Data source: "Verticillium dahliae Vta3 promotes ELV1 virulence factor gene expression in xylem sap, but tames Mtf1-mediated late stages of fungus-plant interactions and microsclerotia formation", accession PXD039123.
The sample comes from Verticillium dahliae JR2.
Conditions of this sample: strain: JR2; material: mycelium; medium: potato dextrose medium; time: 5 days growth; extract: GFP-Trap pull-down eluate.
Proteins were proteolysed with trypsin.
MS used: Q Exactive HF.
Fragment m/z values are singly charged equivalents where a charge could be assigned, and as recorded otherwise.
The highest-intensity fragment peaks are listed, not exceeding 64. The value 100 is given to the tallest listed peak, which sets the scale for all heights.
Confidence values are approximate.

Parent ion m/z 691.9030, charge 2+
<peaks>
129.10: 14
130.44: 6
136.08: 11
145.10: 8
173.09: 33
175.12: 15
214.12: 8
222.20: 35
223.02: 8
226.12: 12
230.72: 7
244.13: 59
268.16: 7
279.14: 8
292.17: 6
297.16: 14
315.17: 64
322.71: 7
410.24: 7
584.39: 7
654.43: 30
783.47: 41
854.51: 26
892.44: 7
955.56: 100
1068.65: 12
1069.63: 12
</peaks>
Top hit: TAAAITAEAPVLVR (confident)
PTMs: none; Chemical formula: C61H107N17O19; Explained intensity: 77%; Cleavages seen: 8 of 13; Neutral mass: 1381.791 Da; Residues whose order the peaks leave open: T1-A2, A9-V13
Peak identities: y1 at 175.12, y6 at 654.43, y7 at 783.47, y8 at 854.51, y9 at 955.56, y10 at 1068.65, b2 at 173.09, b3 at 244.13, b4 at 315.17, b3-H2O at 226.12, b4-H2O at 297.16, b5-H2O at 410.24, a2 at 145.10, internal AAA at 214.12, internal APV at 268.16